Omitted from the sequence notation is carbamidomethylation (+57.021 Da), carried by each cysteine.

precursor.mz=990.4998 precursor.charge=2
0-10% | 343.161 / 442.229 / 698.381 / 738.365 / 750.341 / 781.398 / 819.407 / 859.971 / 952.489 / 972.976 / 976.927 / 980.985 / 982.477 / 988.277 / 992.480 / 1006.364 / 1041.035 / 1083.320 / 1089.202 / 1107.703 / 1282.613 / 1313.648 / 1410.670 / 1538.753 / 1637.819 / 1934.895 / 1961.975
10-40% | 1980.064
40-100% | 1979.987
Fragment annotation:
* 952.489 = y8
* 1282.613 = y11
* 1410.670 = y12
* 1538.753 = y13
* 1637.819 = y14
* 819.407 = y14(2+)
* 343.161 = b3
* 442.229 = b4
* 698.381 = b6
* 738.365 = b13(2+)
* 1979.987 = parent
Leading candidate: NEVVKQNTDGINYLMNK
P(correct): 90%
Theoretical neutral mass: 1978.9782 Da
Precursor mass error: +3.4 ppm
Matched intensity: 75%
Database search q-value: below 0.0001
Measured neutral mass: 1978.985 Da
Order not fixed by the main ion series: N1-V3, N7-D9, G10-Y13, L14-K17

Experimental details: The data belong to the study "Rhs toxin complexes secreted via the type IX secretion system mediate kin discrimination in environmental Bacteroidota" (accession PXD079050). This sample is of Chryseobacterium nematophagum origin. Conditions of this sample: material: culture supernatant (secreted proteins); time: overnight culture; extract: TCA precipitation. Digested with trypsin. Instrument for these spectra: timsTOF HT.